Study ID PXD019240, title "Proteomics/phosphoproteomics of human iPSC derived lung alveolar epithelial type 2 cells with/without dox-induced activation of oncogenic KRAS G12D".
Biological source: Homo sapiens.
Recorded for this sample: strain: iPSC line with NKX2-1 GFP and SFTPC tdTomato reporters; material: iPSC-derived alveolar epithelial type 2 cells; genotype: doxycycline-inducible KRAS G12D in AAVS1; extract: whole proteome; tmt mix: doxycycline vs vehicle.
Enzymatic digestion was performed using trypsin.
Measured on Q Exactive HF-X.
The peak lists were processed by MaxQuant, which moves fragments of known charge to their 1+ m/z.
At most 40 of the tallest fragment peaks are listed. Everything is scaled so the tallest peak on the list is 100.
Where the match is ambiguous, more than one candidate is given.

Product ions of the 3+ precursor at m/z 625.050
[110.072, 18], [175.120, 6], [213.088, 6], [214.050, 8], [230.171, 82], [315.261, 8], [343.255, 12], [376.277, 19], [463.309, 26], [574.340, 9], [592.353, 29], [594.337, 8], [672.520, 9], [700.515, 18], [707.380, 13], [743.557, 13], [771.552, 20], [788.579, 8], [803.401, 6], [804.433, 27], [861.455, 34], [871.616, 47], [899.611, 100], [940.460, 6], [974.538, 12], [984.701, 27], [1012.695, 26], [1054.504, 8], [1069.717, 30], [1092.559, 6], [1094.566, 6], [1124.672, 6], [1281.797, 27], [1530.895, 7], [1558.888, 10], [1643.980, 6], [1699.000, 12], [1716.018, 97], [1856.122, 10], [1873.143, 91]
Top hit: (+229.16)-LK(+229.16)AQLGPDESK(+229.16)
Match probability: 99%
Runners-up: n/a
Mods: a TMT 6/10/11-plex tag on the N-terminus, a TMT 6/10/11-plex tag on K2 and a TMT 6/10/11-plex tag on K11 | Matched intensity: 76% | Backbone bonds with an ion: 10 of 10 | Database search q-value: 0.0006 | Protein match: Histidine--tRNA ligase, cytoplasmic (HARS1, P12081) | Location: 41-51 | Organism: Homo sapiens
What each peak is:
b4: 899.611
precursor: 1873.143
whole tag: 230.171
a4: 871.616
y6: 861.455
b6: 1069.717
y3: 592.353
b8: 1281.797
a5: 984.701
y5: 804.433
b5: 1012.695
y2: 463.309
b3: 771.552
y1: 376.277
b2: 700.515
y4: 707.380
a3: 743.557
b1: 343.255
y7: 974.538
y3-H2O: 574.340
a2: 672.520
a1: 315.261
y10: 1530.895
int. PD: 213.088